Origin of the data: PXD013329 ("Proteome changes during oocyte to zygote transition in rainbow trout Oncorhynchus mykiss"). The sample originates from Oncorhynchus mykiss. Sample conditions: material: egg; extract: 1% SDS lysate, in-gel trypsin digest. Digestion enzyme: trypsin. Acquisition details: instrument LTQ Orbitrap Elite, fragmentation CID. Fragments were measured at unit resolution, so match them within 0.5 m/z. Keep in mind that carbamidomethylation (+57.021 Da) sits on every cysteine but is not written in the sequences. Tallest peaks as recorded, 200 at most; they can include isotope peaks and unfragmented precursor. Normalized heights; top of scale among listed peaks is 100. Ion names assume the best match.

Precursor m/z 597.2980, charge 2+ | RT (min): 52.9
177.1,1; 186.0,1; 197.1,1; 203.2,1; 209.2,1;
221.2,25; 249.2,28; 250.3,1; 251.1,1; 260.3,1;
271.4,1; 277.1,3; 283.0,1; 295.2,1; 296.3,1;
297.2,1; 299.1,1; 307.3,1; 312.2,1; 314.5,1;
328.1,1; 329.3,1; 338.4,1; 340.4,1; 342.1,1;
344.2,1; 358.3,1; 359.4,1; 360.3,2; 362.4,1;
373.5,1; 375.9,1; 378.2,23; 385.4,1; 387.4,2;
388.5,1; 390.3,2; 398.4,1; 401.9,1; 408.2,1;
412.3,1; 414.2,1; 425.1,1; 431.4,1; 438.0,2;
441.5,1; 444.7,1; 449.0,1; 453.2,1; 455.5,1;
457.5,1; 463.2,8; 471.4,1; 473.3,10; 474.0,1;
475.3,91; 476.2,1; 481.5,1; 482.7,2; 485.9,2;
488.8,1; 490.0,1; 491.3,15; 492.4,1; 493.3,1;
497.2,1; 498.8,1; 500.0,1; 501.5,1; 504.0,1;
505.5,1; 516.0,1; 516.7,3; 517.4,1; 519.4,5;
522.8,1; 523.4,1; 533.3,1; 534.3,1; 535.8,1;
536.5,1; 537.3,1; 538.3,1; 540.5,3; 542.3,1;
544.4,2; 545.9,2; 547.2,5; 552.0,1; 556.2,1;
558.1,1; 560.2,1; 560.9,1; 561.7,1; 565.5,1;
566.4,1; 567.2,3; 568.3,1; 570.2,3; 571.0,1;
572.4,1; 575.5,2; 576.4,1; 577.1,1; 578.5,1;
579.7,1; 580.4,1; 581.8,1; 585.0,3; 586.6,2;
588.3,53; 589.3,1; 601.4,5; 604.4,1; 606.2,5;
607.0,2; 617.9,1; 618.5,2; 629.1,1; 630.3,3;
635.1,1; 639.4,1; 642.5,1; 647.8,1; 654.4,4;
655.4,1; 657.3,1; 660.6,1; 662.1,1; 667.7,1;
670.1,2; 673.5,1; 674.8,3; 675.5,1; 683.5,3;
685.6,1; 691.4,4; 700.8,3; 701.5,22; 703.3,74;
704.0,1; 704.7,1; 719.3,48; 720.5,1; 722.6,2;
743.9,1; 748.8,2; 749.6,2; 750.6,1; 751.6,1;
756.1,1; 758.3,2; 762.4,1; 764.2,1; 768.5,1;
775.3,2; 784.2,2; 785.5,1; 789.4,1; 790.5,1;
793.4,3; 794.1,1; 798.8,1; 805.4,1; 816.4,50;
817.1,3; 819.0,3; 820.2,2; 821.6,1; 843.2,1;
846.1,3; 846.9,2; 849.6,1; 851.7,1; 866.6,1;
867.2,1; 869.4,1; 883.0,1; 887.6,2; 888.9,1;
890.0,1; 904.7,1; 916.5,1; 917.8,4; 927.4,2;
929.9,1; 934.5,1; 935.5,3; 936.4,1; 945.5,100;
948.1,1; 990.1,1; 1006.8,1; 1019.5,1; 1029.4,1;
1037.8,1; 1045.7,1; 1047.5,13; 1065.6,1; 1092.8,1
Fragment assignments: 475.3 y4, 703.3 y6, 816.4 y7, 945.5 y8, 249.2 b2, 491.3 b4, 606.2 b5, 719.3 b6, 1047.5 b9, 927.4 y8-H2O, 221.2 a2, 463.2 a4, 691.4 a6, 378.2 y3 or b3, 473.3 b4-H2O or y8^2, 476.2 y4 M+1, 492.4 b4 M+1, 720.5 b6 M+1
ID: TFEIDLPACK
P(correct): 99%
Error: +1.4 ppm | Bond coverage: 6 of 9